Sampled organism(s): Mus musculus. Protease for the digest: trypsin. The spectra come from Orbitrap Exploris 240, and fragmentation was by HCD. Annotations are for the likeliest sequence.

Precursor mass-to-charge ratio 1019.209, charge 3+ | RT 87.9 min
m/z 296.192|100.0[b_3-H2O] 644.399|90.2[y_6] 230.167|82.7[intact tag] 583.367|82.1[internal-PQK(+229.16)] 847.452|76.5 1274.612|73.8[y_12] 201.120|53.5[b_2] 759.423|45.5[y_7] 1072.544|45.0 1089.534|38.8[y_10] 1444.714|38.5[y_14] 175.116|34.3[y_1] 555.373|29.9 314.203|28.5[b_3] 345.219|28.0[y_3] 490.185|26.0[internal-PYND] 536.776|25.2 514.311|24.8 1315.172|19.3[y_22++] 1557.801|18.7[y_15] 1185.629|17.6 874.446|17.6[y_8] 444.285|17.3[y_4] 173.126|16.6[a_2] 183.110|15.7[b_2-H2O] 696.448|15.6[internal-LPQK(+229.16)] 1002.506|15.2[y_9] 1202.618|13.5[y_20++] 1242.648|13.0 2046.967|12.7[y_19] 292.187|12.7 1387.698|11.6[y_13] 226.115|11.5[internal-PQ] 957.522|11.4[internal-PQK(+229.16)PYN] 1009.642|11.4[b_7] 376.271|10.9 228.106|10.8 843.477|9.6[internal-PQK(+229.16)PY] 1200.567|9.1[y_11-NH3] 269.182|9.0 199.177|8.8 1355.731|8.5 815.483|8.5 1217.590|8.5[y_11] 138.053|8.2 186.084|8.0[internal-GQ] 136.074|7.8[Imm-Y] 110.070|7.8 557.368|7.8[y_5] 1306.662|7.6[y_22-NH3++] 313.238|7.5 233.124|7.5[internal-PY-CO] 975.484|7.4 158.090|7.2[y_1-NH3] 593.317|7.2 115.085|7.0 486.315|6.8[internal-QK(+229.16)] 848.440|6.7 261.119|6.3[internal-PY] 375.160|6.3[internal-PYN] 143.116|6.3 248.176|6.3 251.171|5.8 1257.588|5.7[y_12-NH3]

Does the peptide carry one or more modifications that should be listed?
Yes, the peptide has a TMT 6/10/11-plex tag on K7.

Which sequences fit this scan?
ISILPQK(+229.16)PYNDIGIGQSQDDSIVGLR
Assignment confidence: very strong, 99%

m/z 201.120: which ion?
That peak, m/z 201.120, is b_2: the first 2 residues (IS), charge 1+.